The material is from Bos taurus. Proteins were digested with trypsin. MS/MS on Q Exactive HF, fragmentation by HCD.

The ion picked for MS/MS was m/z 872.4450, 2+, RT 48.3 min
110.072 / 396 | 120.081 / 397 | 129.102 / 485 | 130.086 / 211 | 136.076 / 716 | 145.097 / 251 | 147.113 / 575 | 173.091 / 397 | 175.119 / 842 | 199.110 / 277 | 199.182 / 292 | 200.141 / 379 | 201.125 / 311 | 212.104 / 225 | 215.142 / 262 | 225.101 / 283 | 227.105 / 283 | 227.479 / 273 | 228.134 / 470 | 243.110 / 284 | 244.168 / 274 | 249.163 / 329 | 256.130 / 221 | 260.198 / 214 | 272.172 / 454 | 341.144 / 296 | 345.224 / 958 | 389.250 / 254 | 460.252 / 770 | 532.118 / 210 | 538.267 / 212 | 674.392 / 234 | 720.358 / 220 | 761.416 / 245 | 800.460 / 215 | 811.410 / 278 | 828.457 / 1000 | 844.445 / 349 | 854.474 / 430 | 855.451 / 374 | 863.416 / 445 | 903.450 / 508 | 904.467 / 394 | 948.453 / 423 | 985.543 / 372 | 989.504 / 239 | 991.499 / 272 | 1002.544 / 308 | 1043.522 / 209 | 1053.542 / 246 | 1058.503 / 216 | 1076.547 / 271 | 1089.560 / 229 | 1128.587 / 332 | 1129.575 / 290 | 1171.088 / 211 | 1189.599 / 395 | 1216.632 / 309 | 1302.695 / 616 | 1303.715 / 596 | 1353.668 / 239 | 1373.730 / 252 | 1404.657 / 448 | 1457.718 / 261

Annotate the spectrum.
147.11 = y1 +K; 260.20 = y2 +I; 811.41 = y6; 948.45 = y7 +H; 1189.60 = y9 +LQ; 1302.70 = y10 +L; 1373.73 = y11 +A; 243.11 = b3 +GGQ; 129.10 = y1-H2O; 130.09 = y1-NH3; 1058.50 = y8-H2O; 225.10 = b3-H2O; 538.27 = b6-NH3; 110.07 = immonium H; 136.08 = immonium Y

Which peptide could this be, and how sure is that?
1. GGQQALLQHWSDYIK [0.99]